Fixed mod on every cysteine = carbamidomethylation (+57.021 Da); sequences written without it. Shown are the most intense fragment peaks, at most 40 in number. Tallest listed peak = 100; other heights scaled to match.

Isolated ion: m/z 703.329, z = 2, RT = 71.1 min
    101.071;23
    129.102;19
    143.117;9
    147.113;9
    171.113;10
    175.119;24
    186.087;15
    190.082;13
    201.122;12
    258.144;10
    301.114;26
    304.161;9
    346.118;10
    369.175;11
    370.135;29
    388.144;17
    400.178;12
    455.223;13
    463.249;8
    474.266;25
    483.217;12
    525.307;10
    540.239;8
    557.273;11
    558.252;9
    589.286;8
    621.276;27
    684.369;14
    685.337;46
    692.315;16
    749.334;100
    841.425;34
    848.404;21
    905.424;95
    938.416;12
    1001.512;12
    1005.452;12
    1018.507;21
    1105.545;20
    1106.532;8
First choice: DGQSLGVGAGQM[Oxidation]NR
Match probability: 99%
Chemical formula: C54H92N20O22S; Bond coverage: 8 of 13
Peaks accounted for:
mz,ion
175.119,y1
621.276,y5
692.315,y6
749.334,y7
848.404,y8
905.424,y9
1018.507,y10
1105.545,y11
301.114,b3
388.144,b4
558.252,b6
685.337,y7-CH4SO
841.425,y9-CH4SO
370.135,b4-H2O
483.217,b5-H2O
540.239,b6-H2O
143.117,internal LG-CO
171.113,internal LG
186.087,internal GQ
201.122,internal SL
258.144,internal SLG
101.071,Q immonium

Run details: Sample conditions: organism: Synechococcus; treatment: cyanophage infection. The enzyme used for digestion was trypsin. Instrument: Q Exactive, HCD.